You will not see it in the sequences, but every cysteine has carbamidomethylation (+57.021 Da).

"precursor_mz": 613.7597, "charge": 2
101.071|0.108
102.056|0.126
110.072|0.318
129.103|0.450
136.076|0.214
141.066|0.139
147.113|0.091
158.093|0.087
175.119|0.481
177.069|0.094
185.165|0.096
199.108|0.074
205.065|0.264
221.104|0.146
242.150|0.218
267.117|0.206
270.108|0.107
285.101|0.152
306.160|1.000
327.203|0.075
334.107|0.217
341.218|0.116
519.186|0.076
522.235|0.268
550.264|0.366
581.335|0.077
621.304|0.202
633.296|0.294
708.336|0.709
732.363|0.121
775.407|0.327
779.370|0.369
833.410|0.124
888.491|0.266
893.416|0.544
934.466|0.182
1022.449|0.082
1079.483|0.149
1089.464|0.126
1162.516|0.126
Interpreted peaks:
175.119  y1 +R
306.160  y2 +M
522.235  y4 +TD
621.304  y5 +V
708.336  y6 +S
779.370  y7 +A
893.416  y8 +N
1022.449  y9 +E
1079.483  y10 +G
205.065  b2 +M[Oxidation]G
334.107  b3 +E
519.186  b5 +NA
158.093  y1-NH3
141.066  b2-CH4SO
270.108  b3-CH4SO
177.069  a2
102.056  immonium E
First choice: M[Oxidation]GENASVTDMR [very high, 99%]
Share of listed intensity explained: 53%; Cleavages seen: 9 of 10; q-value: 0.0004; Source protein: Serine/threonine-protein kinase, putative (Tb03.48O8.470, Q582V7); Protein positions: 216-226; Species: Trypanosoma brucei

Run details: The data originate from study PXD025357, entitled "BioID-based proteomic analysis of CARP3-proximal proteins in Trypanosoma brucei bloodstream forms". organism=Trypanosoma brucei. The sample: material: cells; time: bloodstream form. Digestion protease: trypsin. Acquisition was done on Q Exactive. Fragments with a clear isotope pattern were recalculated as singly charged ions.